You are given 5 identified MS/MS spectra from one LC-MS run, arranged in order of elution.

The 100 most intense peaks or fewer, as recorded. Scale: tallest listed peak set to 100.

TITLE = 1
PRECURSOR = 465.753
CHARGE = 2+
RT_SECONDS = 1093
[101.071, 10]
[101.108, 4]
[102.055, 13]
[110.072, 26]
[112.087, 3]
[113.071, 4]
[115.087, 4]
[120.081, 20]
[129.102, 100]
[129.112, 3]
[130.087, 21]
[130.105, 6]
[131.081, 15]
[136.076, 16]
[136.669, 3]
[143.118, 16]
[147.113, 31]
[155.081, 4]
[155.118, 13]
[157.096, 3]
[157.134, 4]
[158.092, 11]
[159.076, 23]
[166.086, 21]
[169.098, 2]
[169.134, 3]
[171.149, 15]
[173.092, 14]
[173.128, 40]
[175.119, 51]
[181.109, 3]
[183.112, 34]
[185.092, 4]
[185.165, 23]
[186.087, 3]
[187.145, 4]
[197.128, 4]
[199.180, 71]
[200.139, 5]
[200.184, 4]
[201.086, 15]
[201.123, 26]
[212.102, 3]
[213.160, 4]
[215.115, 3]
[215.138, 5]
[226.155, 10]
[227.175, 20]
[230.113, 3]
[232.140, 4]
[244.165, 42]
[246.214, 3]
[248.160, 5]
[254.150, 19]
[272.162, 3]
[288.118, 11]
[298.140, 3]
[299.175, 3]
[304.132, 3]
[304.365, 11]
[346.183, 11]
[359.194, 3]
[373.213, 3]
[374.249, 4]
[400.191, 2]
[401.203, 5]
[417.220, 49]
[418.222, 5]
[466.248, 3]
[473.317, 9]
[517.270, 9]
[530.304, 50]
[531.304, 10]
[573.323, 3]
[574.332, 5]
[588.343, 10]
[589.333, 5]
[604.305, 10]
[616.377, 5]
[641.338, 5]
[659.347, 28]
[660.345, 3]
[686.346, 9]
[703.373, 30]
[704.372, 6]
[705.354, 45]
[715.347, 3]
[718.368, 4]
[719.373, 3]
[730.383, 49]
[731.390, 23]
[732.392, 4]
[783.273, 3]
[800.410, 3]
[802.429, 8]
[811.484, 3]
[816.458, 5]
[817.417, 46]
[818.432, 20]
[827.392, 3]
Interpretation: LSAEIANGR (0.98)
Fragment ions: 175.119 -> y1, 232.140 -> y2, 346.183 -> y3, 417.220 -> y4, 530.304 -> y5, 659.347 -> y6, 730.383 -> y7, 817.417 -> y8, 201.123 -> b2, 272.162 -> b3, 401.203 -> b4, 158.092 -> y1-NH3, 215.115 -> y2-NH3, 400.191 -> y4-NH3, 641.338 -> y6-H2O, 183.112 -> b2-H2O, 254.150 -> b3-H2O, 173.128 -> a2, 244.165 -> a3, 288.118 -> internal-SAE, 102.055 -> immonium E, 112.087 -> immonium R-NH3, 129.112 -> immonium R, 418.222 -> y4 M+1, 531.304 -> y5 M+1, 660.345 -> y6 M+1, 731.390 -> y7 M+1, 732.392 -> y7 M+2

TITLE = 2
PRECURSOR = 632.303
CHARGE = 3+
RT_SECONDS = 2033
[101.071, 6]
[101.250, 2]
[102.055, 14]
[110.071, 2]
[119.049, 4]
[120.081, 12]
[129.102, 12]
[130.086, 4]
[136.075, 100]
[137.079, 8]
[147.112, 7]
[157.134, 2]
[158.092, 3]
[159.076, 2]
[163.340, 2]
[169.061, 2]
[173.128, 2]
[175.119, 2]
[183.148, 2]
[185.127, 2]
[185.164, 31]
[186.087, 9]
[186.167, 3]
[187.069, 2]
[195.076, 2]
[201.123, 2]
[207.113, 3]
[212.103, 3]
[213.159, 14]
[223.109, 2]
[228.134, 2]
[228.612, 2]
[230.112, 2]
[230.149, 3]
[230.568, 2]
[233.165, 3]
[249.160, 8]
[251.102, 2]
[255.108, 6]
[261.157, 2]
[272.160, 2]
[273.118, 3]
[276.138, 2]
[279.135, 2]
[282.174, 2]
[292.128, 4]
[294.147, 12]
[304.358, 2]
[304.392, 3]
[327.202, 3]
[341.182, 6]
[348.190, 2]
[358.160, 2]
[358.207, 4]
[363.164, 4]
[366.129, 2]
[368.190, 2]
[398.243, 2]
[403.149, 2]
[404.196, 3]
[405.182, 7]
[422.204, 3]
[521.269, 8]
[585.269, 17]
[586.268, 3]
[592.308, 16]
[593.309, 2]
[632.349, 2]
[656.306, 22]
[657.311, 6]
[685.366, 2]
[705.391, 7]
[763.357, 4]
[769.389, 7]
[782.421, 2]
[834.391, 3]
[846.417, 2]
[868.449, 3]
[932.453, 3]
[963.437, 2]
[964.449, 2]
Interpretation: LVNASYDAEYLAYQM[Oxidation]K (0.99)
Fragment ions: 147.112 -> y1, 294.147 -> y2, 422.204 -> y3, 585.269 -> y4, 656.306 -> y5, 769.389 -> y6, 932.453 -> y7, 213.159 -> b2, 327.202 -> b3, 398.243 -> b4, 763.357 -> b7, 834.391 -> b8, 963.437 -> b9, 129.102 -> y1-H2O, 130.086 -> y1-NH3, 230.149 -> y2-CH4SO, 276.138 -> y2-H2O, 358.207 -> y3-CH4SO, 404.196 -> y3-H2O, 405.182 -> y3-NH3, 521.269 -> y4-CH4SO, 592.308 -> y5-CH4SO, 705.391 -> y6-CH4SO, 868.449 -> y7-CH4SO, 185.164 -> a2, 157.134 -> internal-LA-CO, 158.092 -> internal-NA-CO, 159.076 -> internal-AS, 185.127 -> internal-LA, 186.087 -> internal-NA, 187.069 -> internal-DA, 223.109 -> internal-SY-CO, 251.102 -> internal-SY, 255.108 -> internal-NAS-H2O, 273.118 -> internal-NAS, 292.128 -> internal-YQ, 348.190 -> internal-YLA, 363.164 -> internal-AYQ, 366.129 -> internal-SYD, 101.071 -> immonium Q, 102.055 -> immonium E, 136.075 -> immonium Y, 137.079 -> immonium Y M+1, 186.167 -> a2 M+1, 586.268 -> y4 M+1, 593.309 -> y5-CH4SO M+1, 657.311 -> y5 M+1, 964.449 -> b9 M+1

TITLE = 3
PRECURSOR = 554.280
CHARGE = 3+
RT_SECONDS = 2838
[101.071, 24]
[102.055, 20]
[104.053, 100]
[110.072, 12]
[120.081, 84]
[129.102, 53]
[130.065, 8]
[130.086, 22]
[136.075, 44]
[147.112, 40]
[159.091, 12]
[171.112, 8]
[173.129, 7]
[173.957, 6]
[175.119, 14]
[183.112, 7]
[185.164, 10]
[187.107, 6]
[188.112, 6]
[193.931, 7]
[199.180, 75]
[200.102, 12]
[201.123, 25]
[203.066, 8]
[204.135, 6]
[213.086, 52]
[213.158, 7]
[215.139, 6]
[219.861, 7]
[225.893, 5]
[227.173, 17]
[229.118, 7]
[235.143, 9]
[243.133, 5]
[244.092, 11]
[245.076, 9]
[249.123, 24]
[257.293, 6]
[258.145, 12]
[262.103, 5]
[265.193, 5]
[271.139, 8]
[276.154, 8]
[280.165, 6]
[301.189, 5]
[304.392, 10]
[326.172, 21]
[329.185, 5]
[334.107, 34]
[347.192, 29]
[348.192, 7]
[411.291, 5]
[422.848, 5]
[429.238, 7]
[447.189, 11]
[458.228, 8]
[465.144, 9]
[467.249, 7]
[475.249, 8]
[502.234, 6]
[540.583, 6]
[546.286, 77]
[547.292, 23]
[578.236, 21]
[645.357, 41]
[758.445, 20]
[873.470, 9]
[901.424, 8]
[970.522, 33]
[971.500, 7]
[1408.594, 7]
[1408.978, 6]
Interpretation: LISDMMPDLVAQAEK (0.99)
Fragment ions: 147.112 -> y1, 276.154 -> y2, 347.192 -> y3, 475.249 -> y4, 546.286 -> y5, 645.357 -> y6, 758.445 -> y7, 873.470 -> y8, 970.522 -> y9, 227.173 -> b2, 429.238 -> b4, 129.102 -> y1-H2O, 130.086 -> y1-NH3, 258.145 -> y2-H2O, 329.185 -> y3-H2O, 458.228 -> y4-NH3, 199.180 -> a2, 171.112 -> internal-VA, 173.129 -> internal-IS-CO, 183.112 -> internal-IS-H2O, 185.164 -> internal-LV-CO, 200.102 -> internal-AQ, 201.123 -> internal-IS, 203.066 -> internal-SD, 213.086 -> internal-PD, 213.158 -> internal-LV, 229.118 -> internal-DL, 271.139 -> internal-AQA, 326.172 -> internal-PDL, 334.107 -> internal-SDM, 447.189 -> internal-ISDM, 465.144 -> internal-SDMM, 101.071 -> immonium Q, 102.055 -> immonium E, 104.053 -> immonium M, 348.192 -> y3 M+1, 547.292 -> y5 M+1

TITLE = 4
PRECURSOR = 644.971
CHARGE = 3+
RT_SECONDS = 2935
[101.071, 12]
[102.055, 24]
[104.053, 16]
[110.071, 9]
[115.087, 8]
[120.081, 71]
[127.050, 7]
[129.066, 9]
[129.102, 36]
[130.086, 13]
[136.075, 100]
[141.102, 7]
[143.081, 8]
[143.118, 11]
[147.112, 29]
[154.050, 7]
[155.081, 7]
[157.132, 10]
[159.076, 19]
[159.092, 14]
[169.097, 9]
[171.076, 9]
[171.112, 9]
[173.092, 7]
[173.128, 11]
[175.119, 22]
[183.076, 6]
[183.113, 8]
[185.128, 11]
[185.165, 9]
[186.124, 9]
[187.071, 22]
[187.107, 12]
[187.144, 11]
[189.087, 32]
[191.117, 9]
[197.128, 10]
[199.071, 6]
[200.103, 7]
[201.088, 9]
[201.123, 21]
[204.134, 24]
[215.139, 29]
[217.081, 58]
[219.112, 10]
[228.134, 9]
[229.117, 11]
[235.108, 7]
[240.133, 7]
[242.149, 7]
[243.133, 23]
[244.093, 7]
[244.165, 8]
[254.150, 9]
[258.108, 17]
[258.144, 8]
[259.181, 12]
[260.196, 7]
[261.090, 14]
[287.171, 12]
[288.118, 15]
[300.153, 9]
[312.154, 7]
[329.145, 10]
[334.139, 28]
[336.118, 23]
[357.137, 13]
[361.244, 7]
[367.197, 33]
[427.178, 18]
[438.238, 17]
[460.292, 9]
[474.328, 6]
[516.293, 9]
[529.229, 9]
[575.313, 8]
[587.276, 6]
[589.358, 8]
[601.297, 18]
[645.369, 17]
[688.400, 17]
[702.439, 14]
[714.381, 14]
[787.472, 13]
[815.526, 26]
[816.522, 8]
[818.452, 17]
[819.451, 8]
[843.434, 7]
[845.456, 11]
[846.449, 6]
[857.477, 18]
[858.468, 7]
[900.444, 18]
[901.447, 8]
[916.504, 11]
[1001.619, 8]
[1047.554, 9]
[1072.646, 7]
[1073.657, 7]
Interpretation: GDYVQAAADAAGELYAYGK (0.99)
Fragment ions: 147.112 -> y1, 204.134 -> y2, 367.197 -> y3, 438.238 -> y4, 601.297 -> y5, 714.381 -> y6, 900.444 -> y8, 336.118 -> b3, 129.102 -> y1-H2O, 130.086 -> y1-NH3, 186.124 -> y2-H2O, 187.107 -> y2-NH3, 200.103 -> internal-AAG, 258.108 -> internal-AAD, 300.153 -> internal-GEL, 329.145 -> internal-AAAD, 101.071 -> immonium Q, 102.055 -> immonium E, 136.075 -> immonium Y, 901.447 -> y8 M+1

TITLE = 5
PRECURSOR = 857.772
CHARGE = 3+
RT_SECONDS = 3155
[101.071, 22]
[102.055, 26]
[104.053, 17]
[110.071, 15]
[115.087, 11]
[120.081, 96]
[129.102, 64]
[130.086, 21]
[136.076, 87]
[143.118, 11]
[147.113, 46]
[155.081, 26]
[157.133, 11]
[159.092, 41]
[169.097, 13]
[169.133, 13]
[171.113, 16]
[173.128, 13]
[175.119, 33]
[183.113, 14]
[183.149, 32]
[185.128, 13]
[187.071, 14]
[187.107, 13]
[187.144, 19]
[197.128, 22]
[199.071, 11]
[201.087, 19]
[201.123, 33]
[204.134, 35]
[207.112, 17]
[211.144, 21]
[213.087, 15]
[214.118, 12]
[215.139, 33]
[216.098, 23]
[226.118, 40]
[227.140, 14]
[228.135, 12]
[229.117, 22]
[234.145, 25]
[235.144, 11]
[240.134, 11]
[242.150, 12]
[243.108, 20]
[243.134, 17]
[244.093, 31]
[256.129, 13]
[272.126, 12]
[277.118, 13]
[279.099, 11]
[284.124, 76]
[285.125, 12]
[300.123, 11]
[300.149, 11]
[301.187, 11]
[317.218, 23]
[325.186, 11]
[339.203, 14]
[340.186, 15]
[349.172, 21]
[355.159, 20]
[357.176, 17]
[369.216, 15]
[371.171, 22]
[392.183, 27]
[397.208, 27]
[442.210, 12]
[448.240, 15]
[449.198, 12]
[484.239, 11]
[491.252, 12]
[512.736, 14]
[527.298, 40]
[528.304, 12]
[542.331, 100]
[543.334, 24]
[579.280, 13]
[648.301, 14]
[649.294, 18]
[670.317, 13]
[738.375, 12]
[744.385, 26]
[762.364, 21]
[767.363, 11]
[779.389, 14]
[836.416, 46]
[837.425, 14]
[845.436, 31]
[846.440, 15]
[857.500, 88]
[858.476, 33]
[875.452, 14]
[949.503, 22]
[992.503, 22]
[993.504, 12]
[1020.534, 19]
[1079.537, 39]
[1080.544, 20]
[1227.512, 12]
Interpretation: NQKPSDPQELAETLALGSLMVDSK (0.99)
Fragment ions: 147.113 -> y1, 234.145 -> y2, 349.172 -> y3, 448.240 -> y4, 579.280 -> y5, 779.389 -> y7, 836.416 -> y8, 949.503 -> y9, 1020.534 -> y10, 243.108 -> b2, 670.317 -> b6, 767.363 -> b7, 512.736 -> b9++, 129.102 -> y1-H2O, 130.086 -> y1-NH3, 762.364 -> y7-NH3, 226.118 -> b4-NH3++, 101.071 -> immonium Q, 102.055 -> immonium E, 104.053 -> immonium M, 837.425 -> y8 M+1

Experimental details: In terms of species, the sample is from Prorocentrum donghaiense. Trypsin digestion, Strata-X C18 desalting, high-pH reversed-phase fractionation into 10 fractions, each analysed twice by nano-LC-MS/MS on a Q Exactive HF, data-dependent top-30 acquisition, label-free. Sample details: material: cells (field phytoplankton); setting: coastal sea, dinoflagellate bloom area; extract: tryptic peptides, high-pH reversed-phase fraction. Proteolysis: trypsin. Tandem mass spectra were obtained on Q Exactive HF by means of HCD fragmentation.